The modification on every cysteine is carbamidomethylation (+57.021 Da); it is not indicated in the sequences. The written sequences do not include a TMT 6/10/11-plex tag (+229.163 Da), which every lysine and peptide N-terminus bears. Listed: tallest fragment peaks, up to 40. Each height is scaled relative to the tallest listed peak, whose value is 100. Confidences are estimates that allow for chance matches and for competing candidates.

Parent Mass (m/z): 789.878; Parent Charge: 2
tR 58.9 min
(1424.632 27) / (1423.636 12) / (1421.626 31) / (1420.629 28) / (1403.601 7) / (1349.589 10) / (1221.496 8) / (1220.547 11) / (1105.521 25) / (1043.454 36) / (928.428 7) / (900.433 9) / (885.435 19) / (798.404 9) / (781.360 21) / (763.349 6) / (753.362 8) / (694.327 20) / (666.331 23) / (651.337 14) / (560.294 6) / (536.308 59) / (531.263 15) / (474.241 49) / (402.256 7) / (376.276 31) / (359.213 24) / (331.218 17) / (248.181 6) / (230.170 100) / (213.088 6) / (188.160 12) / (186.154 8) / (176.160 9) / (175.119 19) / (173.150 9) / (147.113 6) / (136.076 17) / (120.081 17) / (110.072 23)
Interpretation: EDGYSFDCK
Certainty: confident, 99%
PTMs: only the fixed ones
Chemical formula: C63[13C]8H105N13[15N]2O23S
Calculated monoisotopic mass: 1577.7438 Da
Share of listed intensity explained: 70%
Backbone bonds with an ion: 8 of 8
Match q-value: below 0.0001
Species: Drosophila melanogaster
Measured neutral mass: 1577.741 Da
Order taken from the database: none
Marked peaks:
imm F 120.081
imm Y 136.076
intact tag 230.170
a1 331.218
b1 359.213
y1 376.276
b2 474.241
b3 531.263
y2 536.308
y3 651.337
a4 666.331
b4 694.327
a5 753.362
b5-H2O 763.349
b5 781.360
y4 798.404
y5 885.435
a6 900.433
b6 928.428
b7 1043.454
y7 1105.521
y8 1220.547

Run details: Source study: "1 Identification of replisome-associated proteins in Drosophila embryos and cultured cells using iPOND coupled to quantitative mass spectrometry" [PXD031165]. The sample is from Drosophila melanogaster. The sample: extract: iPOND streptavidin pull-down of EdU-labelled nascent chromatin; multiplexed conditions: EdU pulse and thymidine chase replicates. Digestion enzyme: trypsin. Fragmentation used: HCD.